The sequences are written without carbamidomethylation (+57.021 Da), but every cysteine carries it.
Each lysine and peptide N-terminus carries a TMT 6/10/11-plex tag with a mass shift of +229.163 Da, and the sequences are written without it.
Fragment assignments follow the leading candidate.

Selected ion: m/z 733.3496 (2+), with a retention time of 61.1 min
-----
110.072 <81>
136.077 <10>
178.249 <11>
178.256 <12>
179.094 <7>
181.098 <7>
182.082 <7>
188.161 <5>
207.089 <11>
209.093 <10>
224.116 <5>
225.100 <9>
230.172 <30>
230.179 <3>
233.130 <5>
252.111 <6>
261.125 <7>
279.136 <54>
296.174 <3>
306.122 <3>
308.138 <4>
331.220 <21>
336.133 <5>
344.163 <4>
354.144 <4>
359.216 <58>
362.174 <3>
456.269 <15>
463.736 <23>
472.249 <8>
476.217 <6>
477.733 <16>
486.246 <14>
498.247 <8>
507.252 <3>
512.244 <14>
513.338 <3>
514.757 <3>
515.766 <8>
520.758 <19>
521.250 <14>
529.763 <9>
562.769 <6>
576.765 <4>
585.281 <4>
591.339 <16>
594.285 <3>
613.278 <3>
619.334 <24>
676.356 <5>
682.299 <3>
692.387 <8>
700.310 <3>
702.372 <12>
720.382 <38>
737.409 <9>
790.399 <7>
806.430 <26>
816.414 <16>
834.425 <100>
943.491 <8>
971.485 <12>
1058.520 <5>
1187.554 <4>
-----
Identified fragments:
m/z 182.082: y1
m/z 279.136: y2
m/z 359.216: b1
m/z 456.269: b2
m/z 619.334: b3
m/z 720.382: b4
m/z 834.425: b5
m/z 971.485: b6
m/z 486.246: b6²⁺
m/z 1058.520: b7
m/z 529.763: b7²⁺
m/z 1187.554: b8
m/z 594.285: b8²⁺
m/z 261.125: y2-H2O
m/z 702.372: b4-H2O
m/z 816.414: b5-H2O
m/z 477.733: b6-NH3²⁺
m/z 520.758: b7-H2O²⁺
m/z 521.250: b7-NH3²⁺
m/z 585.281: b8-H2O²⁺
m/z 331.220: a1
m/z 591.339: a3
m/z 692.387: a4
m/z 806.430: a5
m/z 943.491: a6
m/z 207.089: HS-H2O internal
m/z 224.116: NH-CO internal
m/z 225.100: HS internal
m/z 252.111: NH internal
m/z 336.133: HSE-H2O internal
m/z 344.163: PYT-H2O internal
m/z 354.144: HSE internal
m/z 362.174: PYT internal
m/z 476.217: PYTN internal
m/z 613.278: PYTNH internal
m/z 700.310: PYTNHS internal
m/z 110.072: H immonium
m/z 136.077: Y immonium
m/z 230.172: cleaved tag
Candidate sequences:
1. EPYTNHSEPY [confident]
Mods: only the fixed ones; Formula: C63[13C]4H93N14[15N]O22; Mass error: +8.3 ppm; Matched intensity: 80%; Protein: SMC domain protein (Dhaf_0103, B8FY67); Protein's organism: Desulfitobacterium hafniense; Observed mass: 1464.685 Da

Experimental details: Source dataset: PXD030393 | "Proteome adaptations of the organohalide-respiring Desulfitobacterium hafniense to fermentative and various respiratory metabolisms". Sampled organism(s): Desulfitobacterium hafniense DCB-2. Recorded for this sample: strain: DCB-2; material: cells; extract: OFF-Gel peptide fraction; fraction: 02. Digestion of the proteins employed trypsin. These are HCD spectra acquired on Orbitrap Fusion Lumos.